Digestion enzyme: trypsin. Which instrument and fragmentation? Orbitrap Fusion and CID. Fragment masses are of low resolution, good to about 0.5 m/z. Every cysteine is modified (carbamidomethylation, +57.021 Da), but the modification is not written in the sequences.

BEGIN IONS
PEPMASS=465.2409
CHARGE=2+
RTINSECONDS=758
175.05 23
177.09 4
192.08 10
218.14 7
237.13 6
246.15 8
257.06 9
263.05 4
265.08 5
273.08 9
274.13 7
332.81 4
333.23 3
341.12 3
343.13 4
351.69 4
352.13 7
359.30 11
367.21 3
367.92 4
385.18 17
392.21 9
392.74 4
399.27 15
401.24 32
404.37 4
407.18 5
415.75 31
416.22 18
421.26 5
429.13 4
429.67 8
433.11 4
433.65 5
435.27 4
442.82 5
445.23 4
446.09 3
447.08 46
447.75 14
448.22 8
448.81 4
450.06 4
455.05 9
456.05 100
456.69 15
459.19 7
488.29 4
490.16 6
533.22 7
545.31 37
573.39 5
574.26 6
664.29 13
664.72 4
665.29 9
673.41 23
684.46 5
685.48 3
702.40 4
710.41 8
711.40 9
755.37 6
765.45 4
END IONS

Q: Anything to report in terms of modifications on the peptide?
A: No, none.

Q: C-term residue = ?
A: Arginine (R)

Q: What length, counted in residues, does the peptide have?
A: Its length is 9 residues.

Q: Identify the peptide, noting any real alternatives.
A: AGQQGELAR
Posterior probability: 99%

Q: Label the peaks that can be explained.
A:
precursor-H2O++: 456.05
y5: 545.31
y7++: 401.24
y6: 673.41
y1: 175.05
b4: 385.18
y3: 359.30
b3: 257.06
y5++: 273.08
y8++: 429.67
y2: 246.15
b8: 755.37
b7: 684.46
y4: 488.29
b4-H2O: 367.21

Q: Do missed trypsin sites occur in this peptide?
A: No, none.

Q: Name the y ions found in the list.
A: y1, y2, y3, y4, y5, y6, y7 and y8.